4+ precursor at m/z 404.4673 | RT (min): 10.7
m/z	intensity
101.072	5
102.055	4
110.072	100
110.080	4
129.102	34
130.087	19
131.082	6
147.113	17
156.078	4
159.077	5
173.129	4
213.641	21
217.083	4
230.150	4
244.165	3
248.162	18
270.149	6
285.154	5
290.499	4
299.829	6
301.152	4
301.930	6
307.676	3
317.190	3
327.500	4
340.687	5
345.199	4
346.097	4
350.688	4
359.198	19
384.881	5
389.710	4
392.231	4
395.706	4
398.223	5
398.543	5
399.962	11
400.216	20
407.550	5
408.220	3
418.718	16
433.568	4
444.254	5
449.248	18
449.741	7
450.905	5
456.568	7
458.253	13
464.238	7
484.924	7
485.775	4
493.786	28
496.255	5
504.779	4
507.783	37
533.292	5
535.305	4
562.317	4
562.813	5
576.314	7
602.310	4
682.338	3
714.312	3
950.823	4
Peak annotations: y1 +K at 147.11 | y2 +T at 248.16 | y4 +SE at 464.24 | y5²⁺ +H at 301.15 | y6²⁺ +V at 350.69 | y8²⁺ +PT at 449.74 | b6²⁺ at 359.20 | b8²⁺ +PT at 458.25 | b9²⁺ +V at 507.78 | b10²⁺ +H at 576.31 | b12³⁺ +SE at 456.57 | y1-H2O at 129.10 | y1-NH3 at 130.09 | y2-H2O at 230.15 | b5-H2O at 562.32 | b8-H2O²⁺ at 449.25 | precursor-H2O⁴⁺ at 399.96 | precursor-NH3⁴⁺ at 400.22 | SE internal at 217.08 | Imm-Q at 101.07 | Imm-E at 102.06 | Imm-H at 110.07
Sequence: (pyro)-QVRRGHPTVHSETK
Est. probability: 0.90
PTMs: cyclisation to pyroglutamate on the N-terminus
Error: +0.9 ppm
Matched intensity: 60%
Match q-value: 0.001
Order not shown by the fragments: Q1-H6, P7-T8, S11-E12

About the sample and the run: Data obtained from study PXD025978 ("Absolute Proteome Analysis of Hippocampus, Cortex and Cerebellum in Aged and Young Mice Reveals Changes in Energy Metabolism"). organism=Mus musculus. Experimental condition: strain: C57BL/10J; extract: SDS lysate, MED FASP LysC and trypsin digest. Protein digestion was performed with trypsin. The mass spectrometer used was Q Exactive HF, with HCD as the fragmentation method.